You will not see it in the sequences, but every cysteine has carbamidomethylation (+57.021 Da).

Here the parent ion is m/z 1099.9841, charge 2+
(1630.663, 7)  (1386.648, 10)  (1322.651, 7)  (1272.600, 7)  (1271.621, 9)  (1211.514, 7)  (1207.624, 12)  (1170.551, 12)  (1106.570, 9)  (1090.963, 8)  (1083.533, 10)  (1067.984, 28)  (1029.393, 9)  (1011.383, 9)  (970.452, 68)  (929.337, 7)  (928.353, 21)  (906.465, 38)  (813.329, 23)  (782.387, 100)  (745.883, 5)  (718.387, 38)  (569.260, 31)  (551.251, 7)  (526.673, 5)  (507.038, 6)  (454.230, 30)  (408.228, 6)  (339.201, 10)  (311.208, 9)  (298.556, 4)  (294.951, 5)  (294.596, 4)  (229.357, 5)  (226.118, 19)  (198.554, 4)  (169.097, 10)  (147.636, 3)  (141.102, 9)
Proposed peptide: PAGLDDEDDTSIGMPSLM(+15.99)YR
Estimated confidence: 99%
Not ruled out: none found
Modifications: oxidation on M18 | Molecular formula: C91H143N23O36S2 | Monoisotopic mass: 2197.9508 Da | Error: +1.3 ppm | Cleavages seen: 11 of 19 | Organism: Homo sapiens | Measured neutral mass: 2197.954 Da
Annotated peaks: y6 (782.387); y8 (970.452); y9 (1083.533); y10 (1170.551); y11 (1271.621); y12 (1386.648); b2 (169.097); b3 (226.118); b4 (339.201); b5 (454.230); b6 (569.260); b8 (813.329); b9 (928.353); b10 (1029.393); y6-CH4SO (718.387); y10-CH4SO (1106.570); b6-H2O (551.251); b10-H2O (1011.383); b12-H2O (1211.514); a2 (141.102); a4 (311.208); p-CH4SO(2+) (1067.984); p-H2O(2+) (1090.963)

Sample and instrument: organism=Homo sapiens. Dissociation method: HCD.